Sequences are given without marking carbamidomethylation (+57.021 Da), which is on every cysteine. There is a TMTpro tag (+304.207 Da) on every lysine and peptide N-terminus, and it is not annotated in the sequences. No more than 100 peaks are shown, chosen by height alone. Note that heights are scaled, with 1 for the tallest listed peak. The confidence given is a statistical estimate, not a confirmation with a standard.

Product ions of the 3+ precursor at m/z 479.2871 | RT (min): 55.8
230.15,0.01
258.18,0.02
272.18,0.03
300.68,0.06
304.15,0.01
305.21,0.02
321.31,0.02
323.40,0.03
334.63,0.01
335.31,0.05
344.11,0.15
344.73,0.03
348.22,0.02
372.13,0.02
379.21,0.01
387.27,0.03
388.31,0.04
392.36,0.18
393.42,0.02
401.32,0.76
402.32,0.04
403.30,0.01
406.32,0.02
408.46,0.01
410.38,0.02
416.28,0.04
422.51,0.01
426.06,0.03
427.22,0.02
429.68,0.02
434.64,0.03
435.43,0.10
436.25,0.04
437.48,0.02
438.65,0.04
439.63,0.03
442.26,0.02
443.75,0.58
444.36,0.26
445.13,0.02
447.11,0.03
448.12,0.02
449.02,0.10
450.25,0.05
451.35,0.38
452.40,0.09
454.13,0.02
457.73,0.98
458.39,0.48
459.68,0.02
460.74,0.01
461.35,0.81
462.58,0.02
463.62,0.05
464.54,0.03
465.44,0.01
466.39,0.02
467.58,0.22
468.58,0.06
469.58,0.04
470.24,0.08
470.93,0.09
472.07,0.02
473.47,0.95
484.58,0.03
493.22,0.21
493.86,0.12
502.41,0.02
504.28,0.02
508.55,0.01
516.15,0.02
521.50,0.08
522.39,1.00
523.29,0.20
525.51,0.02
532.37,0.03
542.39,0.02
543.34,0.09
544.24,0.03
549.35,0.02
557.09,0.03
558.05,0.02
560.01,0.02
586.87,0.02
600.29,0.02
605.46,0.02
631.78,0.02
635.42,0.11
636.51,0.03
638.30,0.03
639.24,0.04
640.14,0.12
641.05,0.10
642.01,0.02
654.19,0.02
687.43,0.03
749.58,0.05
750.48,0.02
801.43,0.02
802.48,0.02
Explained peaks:
  344.11 b4++
  392.36 b5-H2O++
  401.32 b5++
  406.32 b1
  449.02 b6-H2O++
  451.35 y1
  452.40 y1 isotope
  457.73 b6++
  473.47 parent-H2O+++
  493.22 b7++
  522.39 y2
  523.29 y2 isotope
  543.34 b2
  544.24 b2 isotope
  600.29 b3
  635.42 y3
  636.51 y3 isotope
  687.43 b4
  749.58 y4
  750.48 y4 isotope
  801.43 b5
  802.48 b5 isotope
Assignment: THGSNIAK (99%)
Modified residues: only the fixed ones
Monoisotopic mass: 1434.8440 Da
Error: -3.2 ppm
Cleavages seen: 7 of 7
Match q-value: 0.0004
From protein: CTTNBP2 N-terminal-like protein (CTTNBP2NL, Q9P2B4)
Observed mass: 1434.839 Da
Residues whose order the peaks leave open: none

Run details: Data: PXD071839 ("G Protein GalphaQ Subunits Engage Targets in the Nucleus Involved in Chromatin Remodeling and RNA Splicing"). The specimen is from Homo sapiens. Enzymatic digestion was performed using trypsin. Recorded with CID fragmentation (instrument: Orbitrap Fusion). Expect fragment mass errors of up to 0.5 m/z.